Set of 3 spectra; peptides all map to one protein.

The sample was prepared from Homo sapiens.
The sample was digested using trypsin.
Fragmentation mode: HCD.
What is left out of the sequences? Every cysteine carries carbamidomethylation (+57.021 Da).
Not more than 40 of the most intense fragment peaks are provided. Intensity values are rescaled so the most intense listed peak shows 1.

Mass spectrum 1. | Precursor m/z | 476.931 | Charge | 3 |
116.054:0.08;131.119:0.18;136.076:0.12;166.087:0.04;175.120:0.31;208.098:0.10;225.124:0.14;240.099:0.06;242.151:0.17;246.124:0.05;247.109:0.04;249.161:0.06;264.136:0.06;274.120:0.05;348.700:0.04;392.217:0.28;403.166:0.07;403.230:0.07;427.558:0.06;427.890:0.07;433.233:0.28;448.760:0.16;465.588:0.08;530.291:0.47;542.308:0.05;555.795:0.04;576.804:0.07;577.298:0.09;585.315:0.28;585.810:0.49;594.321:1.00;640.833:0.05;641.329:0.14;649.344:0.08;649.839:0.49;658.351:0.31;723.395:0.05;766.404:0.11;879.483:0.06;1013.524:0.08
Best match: IQQYISHRN(deam)IR (secure)
Identified fragments: {"Y immonium": 136.076, "y1": 175.120, "b2-NH3": 225.124, "b2": 242.151, "y5 2+": 348.700, "y6 2+": 392.217, "y3": 403.230, "y7 2+": 448.760, "y8 2+": 530.291, "y4-NH3": 542.308, "y9-H2O 2+": 585.315, "y9-NH3 2+": 585.810, "y9 2+": 594.321, "y10-H2O 2+": 649.344, "y10-NH3 2+": 649.839, "y10 2+": 658.351, "y6-NH3": 766.404, "y7-NH3": 879.483}

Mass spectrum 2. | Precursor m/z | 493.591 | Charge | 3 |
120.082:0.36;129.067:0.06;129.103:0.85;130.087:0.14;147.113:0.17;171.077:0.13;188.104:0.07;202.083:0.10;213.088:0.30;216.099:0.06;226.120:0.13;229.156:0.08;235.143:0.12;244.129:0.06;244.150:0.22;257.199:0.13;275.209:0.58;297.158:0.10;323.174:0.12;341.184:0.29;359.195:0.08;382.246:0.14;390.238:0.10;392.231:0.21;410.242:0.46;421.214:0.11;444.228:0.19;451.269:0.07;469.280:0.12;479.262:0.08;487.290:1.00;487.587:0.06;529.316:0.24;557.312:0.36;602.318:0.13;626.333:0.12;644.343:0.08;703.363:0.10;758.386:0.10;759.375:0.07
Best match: EGKIFSNTDPDKK (secure)
Identified fragments: {"F immonium": 120.082, "y1-H2O": 129.103, "y1-NH3": 130.087, "y1": 147.113, "int NT-CO": 188.104, "int SN": 202.083, "int DP": 213.088, "int NT": 216.099, "y4-H2O 2+": 235.143, "int DK": 244.129, "y4 2+": 244.150, "y2-H2O": 257.199, "y2": 275.209, "b3-H2O": 297.158, "int PDK": 341.184, "y3": 390.238, "b4-H2O": 410.242, "y4-H2O": 469.280, "y4": 487.290, "p-H2O 3+": 487.587, "b5-H2O": 557.312, "y5": 602.318, "b6-H2O": 644.343, "y6": 703.363, "b7-H2O": 758.386, "b7-NH3": 759.375}

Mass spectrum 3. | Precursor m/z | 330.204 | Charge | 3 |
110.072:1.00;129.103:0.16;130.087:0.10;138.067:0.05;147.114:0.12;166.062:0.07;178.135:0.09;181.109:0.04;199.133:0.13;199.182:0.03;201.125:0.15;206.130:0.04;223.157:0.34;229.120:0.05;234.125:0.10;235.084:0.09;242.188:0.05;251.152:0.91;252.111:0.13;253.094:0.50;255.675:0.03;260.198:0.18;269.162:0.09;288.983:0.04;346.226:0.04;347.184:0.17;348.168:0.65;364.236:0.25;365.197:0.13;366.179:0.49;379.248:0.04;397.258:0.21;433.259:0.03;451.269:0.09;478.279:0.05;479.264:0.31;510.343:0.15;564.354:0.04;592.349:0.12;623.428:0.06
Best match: HN(deam)LLLHLK (secure)
Identified fragments: {"H immonium": 110.072, "y1-H2O": 129.103, "y1-NH3": 130.087, "y1": 147.114, "y3 2+": 199.133, "int N(deam)L-CO": 201.125, "int LH-CO": 223.157, "int N(deam)L": 229.120, "b2-H2O": 235.084, "y2-H2O": 242.188, "int LH": 251.152, "b2": 253.094, "y4 2+": 255.675, "y2": 260.198, "b3-H2O": 348.168, "int LLH": 364.236, "b3": 366.179, "y3-H2O": 379.248, "y3": 397.258, "a4": 451.269, "b4": 479.264, "y4": 510.343, "a5": 564.354, "b5": 592.349, "y5": 623.428}

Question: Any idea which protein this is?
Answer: Endoribonuclease LACTB2 (LACTB2, Q53H82).

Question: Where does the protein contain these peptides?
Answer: IQQYISHRNIR (210-220), HNLLLHLK (259-266), EGKIFSNTDPDKK (271-283).

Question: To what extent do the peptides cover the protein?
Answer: Sequence coverage: 32/288 residues, 11%.